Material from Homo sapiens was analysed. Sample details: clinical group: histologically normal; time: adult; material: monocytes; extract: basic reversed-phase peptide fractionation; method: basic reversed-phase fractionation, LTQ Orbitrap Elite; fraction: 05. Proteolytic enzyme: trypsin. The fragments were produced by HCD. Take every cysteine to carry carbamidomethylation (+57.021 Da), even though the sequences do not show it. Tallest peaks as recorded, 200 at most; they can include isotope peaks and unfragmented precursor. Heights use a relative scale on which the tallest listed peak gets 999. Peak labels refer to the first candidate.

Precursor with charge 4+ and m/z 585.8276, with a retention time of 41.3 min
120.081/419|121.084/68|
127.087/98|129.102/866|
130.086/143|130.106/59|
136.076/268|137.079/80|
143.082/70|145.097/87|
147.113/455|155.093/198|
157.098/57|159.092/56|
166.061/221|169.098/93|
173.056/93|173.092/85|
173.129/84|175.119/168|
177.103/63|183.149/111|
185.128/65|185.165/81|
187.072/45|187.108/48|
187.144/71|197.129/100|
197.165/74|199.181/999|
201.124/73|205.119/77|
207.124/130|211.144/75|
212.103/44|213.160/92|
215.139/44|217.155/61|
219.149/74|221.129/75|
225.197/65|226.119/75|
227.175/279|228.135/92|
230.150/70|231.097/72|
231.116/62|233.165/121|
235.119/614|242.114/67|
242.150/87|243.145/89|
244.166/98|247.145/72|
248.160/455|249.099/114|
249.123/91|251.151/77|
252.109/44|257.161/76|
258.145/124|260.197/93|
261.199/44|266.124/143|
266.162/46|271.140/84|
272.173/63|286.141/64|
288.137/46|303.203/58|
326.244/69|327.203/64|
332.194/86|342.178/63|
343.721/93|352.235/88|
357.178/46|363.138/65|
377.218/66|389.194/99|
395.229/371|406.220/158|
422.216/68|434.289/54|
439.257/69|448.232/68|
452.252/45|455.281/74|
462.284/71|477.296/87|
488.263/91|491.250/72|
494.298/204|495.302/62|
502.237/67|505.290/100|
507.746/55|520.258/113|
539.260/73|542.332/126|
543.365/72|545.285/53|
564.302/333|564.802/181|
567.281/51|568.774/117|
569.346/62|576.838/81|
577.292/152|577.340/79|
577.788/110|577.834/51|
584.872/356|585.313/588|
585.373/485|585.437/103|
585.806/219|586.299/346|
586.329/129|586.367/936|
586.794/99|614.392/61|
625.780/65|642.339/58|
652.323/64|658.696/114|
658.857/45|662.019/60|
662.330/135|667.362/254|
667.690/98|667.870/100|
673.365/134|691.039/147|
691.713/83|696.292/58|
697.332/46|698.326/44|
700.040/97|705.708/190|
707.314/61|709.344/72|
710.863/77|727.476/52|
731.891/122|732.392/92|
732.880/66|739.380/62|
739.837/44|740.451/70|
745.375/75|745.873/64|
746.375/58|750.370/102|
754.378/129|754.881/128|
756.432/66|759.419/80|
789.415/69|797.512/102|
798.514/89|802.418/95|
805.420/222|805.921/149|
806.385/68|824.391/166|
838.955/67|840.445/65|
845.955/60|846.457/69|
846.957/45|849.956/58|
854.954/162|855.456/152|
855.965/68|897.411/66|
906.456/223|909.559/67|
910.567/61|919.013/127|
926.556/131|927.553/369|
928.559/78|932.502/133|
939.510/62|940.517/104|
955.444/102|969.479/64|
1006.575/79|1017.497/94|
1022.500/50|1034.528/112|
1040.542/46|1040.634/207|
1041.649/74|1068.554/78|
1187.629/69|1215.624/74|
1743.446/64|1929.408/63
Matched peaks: a(1) = 129.102; y(1) = 147.113; y(2) = 248.160; imm F = 120.081; y(3) = 395.229; y(12)^2 = 667.362; y(14)^2 = 805.420; y(4) = 494.298; y(15)^2 = 854.954; y(15)^2 isotope = 855.456; y(14)^2 isotope = 805.921; y(18)^3 = 691.039; y(1)-NH3 = 130.086; y(16)^2 = 919.013; y(13)^2 = 731.891; y(17)^3 = 658.696; y(12)^2 isotope = 667.870; y(13)^2 isotope = 732.392; y(13)^3 = 488.263; y(9) = 1006.575; internal PHKV = 462.284; y(2)-H2O = 230.150; y(15)-NH3^2 = 846.457; imm F isotope = 121.084; y(3)-H2O = 377.218; y(4) isotope = 495.302; y(15)-H2O^2 = 845.955; a(1) isotope = 130.106; b(1) = 157.098; b(11)-H2O^2 = 658.857; y(15)-NH3^2 isotope = 846.957
Candidate sequences:
#1 [+43.0058]-LLPHKVFEGNRPTNSIVFTK (prob. 99%)
Precursor error: +2.7 ppm | Share of listed intensity explained: 22% | Protein's organism: Homo sapiens | Neutral mass: 2339.281 Da | Order taken from the database: G9-R11, P12-I16